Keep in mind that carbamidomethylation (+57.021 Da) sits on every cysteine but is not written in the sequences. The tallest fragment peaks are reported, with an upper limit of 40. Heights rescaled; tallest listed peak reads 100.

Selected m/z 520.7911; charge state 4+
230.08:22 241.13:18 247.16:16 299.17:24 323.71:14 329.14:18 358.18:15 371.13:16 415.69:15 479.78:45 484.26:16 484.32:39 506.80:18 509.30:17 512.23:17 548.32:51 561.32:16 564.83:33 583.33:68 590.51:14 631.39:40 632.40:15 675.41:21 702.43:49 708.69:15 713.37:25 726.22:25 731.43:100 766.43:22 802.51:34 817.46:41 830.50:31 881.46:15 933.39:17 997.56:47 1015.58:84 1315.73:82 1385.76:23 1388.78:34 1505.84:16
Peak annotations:
m/z 548.32: y4
m/z 766.43: y6 +AF
m/z 881.46: y7 +D
m/z 561.32: b5
m/z 731.43: b7 +IG
m/z 830.50: b8 +V
m/z 479.78: b9(2+) +Q
m/z 1015.58: b10 +G
m/z 564.83: b11(2+) +L
m/z 1385.76: b14 +ADA
m/z 631.39: y5-CH4SO
m/z 702.43: y6-CH4SO
m/z 817.46: y7-CH4SO
m/z 997.56: b10-H2O
m/z 802.51: a8
Candidate peptides:
1. HRPIGIGVQGLADAFILM[+15.9949]R, very strong
Modifications: oxidation on M18
Mass error: -2.8 ppm
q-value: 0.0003
Protein match: Ribonucleoside-diphosphate reductase large subunit (Rrm1, P07742)
Protein positions: 498-516
Neutral mass: 2079.135 Da
Order not fixed by the main ion series: H1-G5, I6-G7, I16-R19

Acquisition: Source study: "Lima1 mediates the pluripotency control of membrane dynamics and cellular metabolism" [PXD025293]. The sample was obtained from Mus musculus. Sample conditions: treatment: proximity-dependent biotinylation of Lima1 interactors; extract: anti-biotin antibody enrichment of biotinylated peptides. Digestion protease: trypsin. The mass spectrometer used for acquisition was timsTOF Pro. These are deconvoluted peaks, so an ion of higher charge, the precursor included, can appear at its 1+ m/z.